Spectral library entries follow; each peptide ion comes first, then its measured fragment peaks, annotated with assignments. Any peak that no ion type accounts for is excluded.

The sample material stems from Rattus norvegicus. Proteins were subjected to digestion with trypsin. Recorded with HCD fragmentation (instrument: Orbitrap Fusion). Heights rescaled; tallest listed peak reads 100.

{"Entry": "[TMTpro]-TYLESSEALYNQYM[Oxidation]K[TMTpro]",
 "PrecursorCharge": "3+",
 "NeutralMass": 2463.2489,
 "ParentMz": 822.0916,
 "peakList": [[136.076, 54, "immonium Y"], [305.215, 100, "whole tag"], [406.263, 34, "b1+"], [451.320, 72, "y1+"], [534.358, 21, "y2-CH4SO+"], [569.327, 34, "b2+"], [682.411, 75, "b3+"], [697.420, 12, "y3-CH4SO+"], [811.453, 57, "b4+"], [898.485, 31, "b5+"], [967.506, 25, "b6-H2O+"], [1114.559, 24, "b7+"], [1185.598, 11, "b8+"]]}
Confidence in the match: firm, 99%

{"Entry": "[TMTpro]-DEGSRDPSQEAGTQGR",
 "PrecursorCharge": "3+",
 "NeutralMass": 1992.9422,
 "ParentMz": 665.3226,
 "peakList": [[158.093, 15, "y1-NH3+"], [175.119, 25, "y1+"], [185.093, 3, "int PS"], [212.104, 4, "int TQ-H2O"], [215.114, 4, "y2-NH3+"], [230.114, 3, "int TQ"], [232.141, 12, "y2+"], [313.152, 3, "int PSQ"], [343.173, 4, "y3-NH3+"], [360.199, 5, "y3+"], [420.242, 19, "b1+"], [430.205, 3, "int EGSR"], [482.737, 23, "b6++"], [518.269, 13, "y5+"], [549.285, 4, "b2+"], [565.776, 3, "b8-H2O++"], [589.307, 34, "y6+"], [606.306, 4, "b3+"], [703.329, 9, "b10++"], [718.349, 14, "y7+"], [723.340, 22, "y14++"], [778.857, 9, "y15-H2O++"], [787.863, 42, "y15++"], [829.380, 9, "y8-NH3+"], [846.406, 9, "y8+"], [933.438, 11, "y9+"], [947.441, 11, "b6-NH3+"], [1012.481, 5, "y10-H2O+"], [1030.494, 100, "y10+"], [1145.521, 4, "y11+"]]}
Confidence in the match: firm, 99%

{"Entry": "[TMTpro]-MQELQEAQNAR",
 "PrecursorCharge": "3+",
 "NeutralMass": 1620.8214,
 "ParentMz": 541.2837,
 "peakList": [[158.093, 13, "y1-NH3+"], [175.119, 30, "y1+"], [186.088, 3, "int NA"], [200.103, 10, "int AQ"], [229.130, 9, "y2-NH3+"], [240.099, 8, "int QE-H2O"], [242.150, 5, "int LQ"], [243.109, 5, "int QN"], [246.157, 11, "y2+"], [258.109, 11, "int QE"], [305.215, 30, "whole tag"], [311.136, 3, "int QEA-H2O"], [314.146, 3, "int AQN"], [329.146, 5, "int QEA"], [343.173, 10, "y3-NH3+"], [360.200, 15, "y3+"], [399.697, 4, "y7-H2O++"], [408.261, 22, "a1+"], [436.256, 77, "b1+"], [471.232, 13, "y4-NH3+"], [488.258, 16, "y4+"], [536.320, 11, "a2+"], [559.296, 52, "y5+"], [564.315, 59, "b2+"], [665.363, 28, "a3+"], [670.328, 4, "y6-H2O+"], [688.338, 49, "y6+"], [693.358, 100, "b3+"], [799.370, 21, "y7-NH3+"], [806.441, 9, "b4+"], [816.397, 37, "y7+"]]}
Confidence in the match: firm, 99%

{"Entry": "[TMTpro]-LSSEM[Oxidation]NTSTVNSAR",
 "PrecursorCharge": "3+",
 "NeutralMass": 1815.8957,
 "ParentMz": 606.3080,
 "peakList": [[158.093, 26, "y1-NH3+"], [175.119, 79, "y1+"], [202.082, 11, "int NS"], [216.098, 14, "int NT"], [229.130, 8, "y2-NH3+"], [246.157, 11, "y2+"], [262.086, 11, "int M[Oxidation]N"], [277.086, 10, "int EM[Oxidation]"], [305.215, 100, "whole tag"], [333.189, 32, "y3+"], [390.305, 29, "a1+"], [418.299, 82, "b1+"], [430.206, 13, "y4-NH3+"], [447.233, 50, "y4+"], [487.321, 13, "b2-H2O+"], [505.332, 75, "b2+"], [529.274, 10, "y5-NH3+"], [546.301, 58, "y5+"], [574.353, 52, "b3-H2O+"], [592.363, 53, "b3+"], [647.348, 48, "y6+"], [693.412, 14, "a4+"], [703.398, 13, "b4-H2O+"], [721.404, 89, "b4+"], [734.380, 87, "y7+"], [835.427, 16, "y8+"], [868.440, 26, "b5+"], [949.469, 10, "y9+"]]}
Confidence in the match: firm, 99%